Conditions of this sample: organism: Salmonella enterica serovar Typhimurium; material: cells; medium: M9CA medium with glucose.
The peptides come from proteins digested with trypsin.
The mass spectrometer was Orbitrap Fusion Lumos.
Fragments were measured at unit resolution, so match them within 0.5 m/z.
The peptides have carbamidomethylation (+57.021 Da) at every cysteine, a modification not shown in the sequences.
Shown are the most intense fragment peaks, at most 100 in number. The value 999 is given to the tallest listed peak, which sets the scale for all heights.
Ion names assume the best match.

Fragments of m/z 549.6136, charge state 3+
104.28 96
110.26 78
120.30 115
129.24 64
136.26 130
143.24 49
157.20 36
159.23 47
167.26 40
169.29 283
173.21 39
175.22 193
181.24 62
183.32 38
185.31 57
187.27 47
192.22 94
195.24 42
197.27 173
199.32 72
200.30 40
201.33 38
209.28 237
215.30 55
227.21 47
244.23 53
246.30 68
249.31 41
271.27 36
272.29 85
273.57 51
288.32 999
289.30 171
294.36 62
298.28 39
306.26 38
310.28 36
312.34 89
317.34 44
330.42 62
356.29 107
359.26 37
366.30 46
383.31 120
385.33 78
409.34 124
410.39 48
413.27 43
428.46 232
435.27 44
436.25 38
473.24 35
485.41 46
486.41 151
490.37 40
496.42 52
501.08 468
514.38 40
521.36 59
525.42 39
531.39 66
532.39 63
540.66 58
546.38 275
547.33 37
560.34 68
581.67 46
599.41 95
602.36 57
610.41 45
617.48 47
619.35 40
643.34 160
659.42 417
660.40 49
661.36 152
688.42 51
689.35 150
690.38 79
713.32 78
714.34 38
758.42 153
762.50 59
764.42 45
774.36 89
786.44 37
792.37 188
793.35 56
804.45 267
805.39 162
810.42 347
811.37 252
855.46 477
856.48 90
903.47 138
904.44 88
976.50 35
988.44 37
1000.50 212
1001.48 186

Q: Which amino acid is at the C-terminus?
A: R, that is, arginine.

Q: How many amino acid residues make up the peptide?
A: The peptide has 14 residues.

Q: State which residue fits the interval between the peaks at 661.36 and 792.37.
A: The gap comes to 131.01. The residue that fits is methionine (M), residue mass 131.04.

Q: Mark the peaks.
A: 175.22 (y1 +R) | 246.30 (y2 +A) | 383.31 (y3 +H) | 546.38 (y4 +Y) | 659.42 (y5 +L) | 758.42 (y6 +V) | 855.46 (y7 +P) | 428.46 (y7 2+) | 209.28 (b2 +AH) | 356.29 (b3 +F) | 413.27 (b4 +G) | 560.34 (b5 +F) | 661.36 (b6 +T) | 792.37 (b7 +M) | 988.44 (b9 +PV) | 643.34 (b6-H2O) | 774.36 (b7-H2O) | 181.24 (a2) | 104.28 (immonium M) | 110.26 (immonium H) | 120.30 (immonium F) | 136.26 (immonium Y) | 547.33 (y4 iso1) | 660.40 (y5 iso1) | 793.35 (b7 iso1) | 856.48 (y7 iso1)

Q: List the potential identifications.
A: AHFGFTMPVLYHAR
Posterior probability: 99%

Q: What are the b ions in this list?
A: b2, b3, b4, b5, b6, b7 and b9.

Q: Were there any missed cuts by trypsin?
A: None present.

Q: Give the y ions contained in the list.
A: y1, y2, y3, y4, y5, y6 and y7.

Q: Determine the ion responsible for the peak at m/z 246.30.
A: Ion y2 is the peak at m/z 246.30: the last 2 residues (AR), charge 1+.